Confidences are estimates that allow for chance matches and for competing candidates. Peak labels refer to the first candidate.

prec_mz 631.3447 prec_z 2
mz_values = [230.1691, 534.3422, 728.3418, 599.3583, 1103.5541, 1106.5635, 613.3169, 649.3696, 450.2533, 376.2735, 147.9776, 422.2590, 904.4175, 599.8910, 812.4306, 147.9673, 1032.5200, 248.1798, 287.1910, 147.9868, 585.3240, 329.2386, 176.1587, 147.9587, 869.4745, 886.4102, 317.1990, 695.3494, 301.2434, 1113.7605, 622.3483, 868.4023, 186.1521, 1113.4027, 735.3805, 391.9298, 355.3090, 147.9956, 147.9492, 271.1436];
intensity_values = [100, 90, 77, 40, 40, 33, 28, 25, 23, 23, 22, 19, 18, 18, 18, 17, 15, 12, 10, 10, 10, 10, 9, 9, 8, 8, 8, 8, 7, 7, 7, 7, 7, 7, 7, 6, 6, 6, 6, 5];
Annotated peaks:
| m/z | ion |
|---|---|
| 376.27 | y_1 +K(tmt) |
| 534.34 | y_3 +GT |
| 649.37 | y_4 +N(deam) |
| 812.43 | y_5 +Y |
| 287.19 | b_1 +(tmt)-G |
| 450.25 | b_2 +Y |
| 613.32 | b_3 +Y |
| 728.34 | b_4 +N(deam) |
| 886.41 | b_6 +GT |
| 868.40 | b_6-18 |
| 422.26 | a_2 |
| 585.32 | a_3 |
| 230.17 | intact tag |
Peptide call: (tmt)-GYYN(deam)GTK(tmt)
ID confidence: very high
Mods: a TMT 6/10/11-plex tag on the N-terminus, deamidation on N4 and a TMT 6/10/11-plex tag on K7; Formula: C52[13C]8H90N10[15N]2O17; Mass error: -0.6 ppm; Share of listed intensity explained: 56%; Stretches of unproven order: G5-T6

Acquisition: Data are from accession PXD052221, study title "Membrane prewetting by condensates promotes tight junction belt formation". Sample species: Canis lupus familiaris. The sample was digested using trypsin. MS/MS acquired on Orbitrap Fusion Lumos.